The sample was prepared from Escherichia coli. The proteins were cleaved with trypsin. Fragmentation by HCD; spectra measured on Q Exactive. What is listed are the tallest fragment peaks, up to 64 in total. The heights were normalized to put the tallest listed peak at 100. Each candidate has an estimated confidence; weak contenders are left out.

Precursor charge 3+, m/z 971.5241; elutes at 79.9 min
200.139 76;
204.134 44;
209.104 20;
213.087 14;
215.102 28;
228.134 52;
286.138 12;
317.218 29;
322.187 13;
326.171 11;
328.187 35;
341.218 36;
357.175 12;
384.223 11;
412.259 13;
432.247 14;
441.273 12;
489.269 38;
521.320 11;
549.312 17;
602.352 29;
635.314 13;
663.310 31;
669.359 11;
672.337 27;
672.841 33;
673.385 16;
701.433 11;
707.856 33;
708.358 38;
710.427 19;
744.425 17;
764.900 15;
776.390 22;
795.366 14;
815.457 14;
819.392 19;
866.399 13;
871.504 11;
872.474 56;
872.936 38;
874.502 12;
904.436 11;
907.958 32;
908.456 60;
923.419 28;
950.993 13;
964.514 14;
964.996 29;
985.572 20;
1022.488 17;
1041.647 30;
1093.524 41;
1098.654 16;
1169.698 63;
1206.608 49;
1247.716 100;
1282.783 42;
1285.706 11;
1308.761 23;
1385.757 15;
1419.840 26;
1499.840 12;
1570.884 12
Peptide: (+57.02)-GLLAHSDGDVALHALTDALLGAAALGDIGK (moderate)
Annotation: 204.134: y2, 317.218: y3, 432.247: y4, 489.269: y5, 602.352: y6, 673.385: y7, 744.425: y8, 815.457: y9, 872.474: y10, 985.572: y11, 1098.654: y12, 1169.698: y13, 1385.757: y15, 228.134: b2, 341.218: b3, 412.259: b4, 549.312: b5, 923.419: b9, 1022.488: b10, 1093.524: b11, 1206.608: b12, 672.337: b13^2+, 707.856: b14^2+, 907.958: b18^2+, 964.514: b19^2+, 328.187: y7-H2O^2+, 200.139: a2, 521.320: a5, 209.104: AH internal, 215.102: DV internal, 286.138: DVA internal, 322.187: LAH internal, 357.175: ALGD internal, 672.841: b13^2+ iso1, 708.358: b14^2+ iso1, 908.456: b18^2+ iso1